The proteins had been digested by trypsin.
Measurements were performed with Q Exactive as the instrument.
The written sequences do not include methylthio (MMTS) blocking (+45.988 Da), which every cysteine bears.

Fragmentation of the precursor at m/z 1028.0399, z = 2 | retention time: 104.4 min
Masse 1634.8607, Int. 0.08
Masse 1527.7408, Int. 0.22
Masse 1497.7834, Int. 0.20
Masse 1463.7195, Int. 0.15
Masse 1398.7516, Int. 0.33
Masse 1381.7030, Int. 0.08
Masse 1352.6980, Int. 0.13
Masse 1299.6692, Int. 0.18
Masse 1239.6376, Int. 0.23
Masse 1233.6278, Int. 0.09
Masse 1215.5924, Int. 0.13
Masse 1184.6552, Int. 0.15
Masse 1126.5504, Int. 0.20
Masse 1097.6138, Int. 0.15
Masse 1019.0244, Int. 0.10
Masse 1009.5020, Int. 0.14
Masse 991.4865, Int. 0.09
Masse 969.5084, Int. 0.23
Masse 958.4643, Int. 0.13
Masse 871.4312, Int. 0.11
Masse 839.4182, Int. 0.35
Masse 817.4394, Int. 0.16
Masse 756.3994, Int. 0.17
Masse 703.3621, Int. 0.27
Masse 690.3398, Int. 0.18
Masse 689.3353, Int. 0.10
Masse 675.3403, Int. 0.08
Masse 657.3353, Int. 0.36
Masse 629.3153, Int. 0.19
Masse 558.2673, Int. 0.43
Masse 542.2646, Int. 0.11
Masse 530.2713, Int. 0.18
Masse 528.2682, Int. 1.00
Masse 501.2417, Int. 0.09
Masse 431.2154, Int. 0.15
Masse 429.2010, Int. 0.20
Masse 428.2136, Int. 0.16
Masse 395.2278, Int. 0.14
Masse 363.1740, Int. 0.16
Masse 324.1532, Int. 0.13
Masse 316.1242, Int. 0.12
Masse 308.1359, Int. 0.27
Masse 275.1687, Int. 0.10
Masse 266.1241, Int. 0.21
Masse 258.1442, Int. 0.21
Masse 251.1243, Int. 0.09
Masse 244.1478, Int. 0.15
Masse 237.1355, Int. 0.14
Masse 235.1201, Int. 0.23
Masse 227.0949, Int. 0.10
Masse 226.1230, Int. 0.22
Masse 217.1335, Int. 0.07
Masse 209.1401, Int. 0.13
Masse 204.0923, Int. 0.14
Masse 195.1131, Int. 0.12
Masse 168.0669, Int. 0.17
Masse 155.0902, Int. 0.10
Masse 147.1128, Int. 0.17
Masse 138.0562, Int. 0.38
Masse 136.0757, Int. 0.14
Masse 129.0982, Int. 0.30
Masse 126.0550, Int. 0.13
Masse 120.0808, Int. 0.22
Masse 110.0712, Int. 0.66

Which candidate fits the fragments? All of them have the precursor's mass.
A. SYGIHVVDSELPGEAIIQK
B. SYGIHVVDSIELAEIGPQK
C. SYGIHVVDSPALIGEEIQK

Answer: C

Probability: 0.99
Marked peaks: 528.2682 is b10 2+; 110.0712 is imm(H); 558.2673 is b5; 657.3353 is b6; 1398.7516 is y13; 703.3621 is y6; 1239.6376 is b12; 258.1442 is y2-NH3; 429.2010 is IGEE internal; 1126.5504 is b11; 629.3153 is y5-NH3; 1299.6692 is y12; 530.2713 is a5; 147.1128 is y1; 756.3994 is b7; 1184.6552 is y11; 1097.6138 is y10; 136.0757 is imm(Y); 237.1355 is HV internal; 958.4643 is b9; 209.1401 is HV-CO internal; 871.4312 is b8; 1019.0244 is precursor-H2O 2+; 275.1687 is y2; 1381.7030 is y13-NH3; 1634.8607 is y15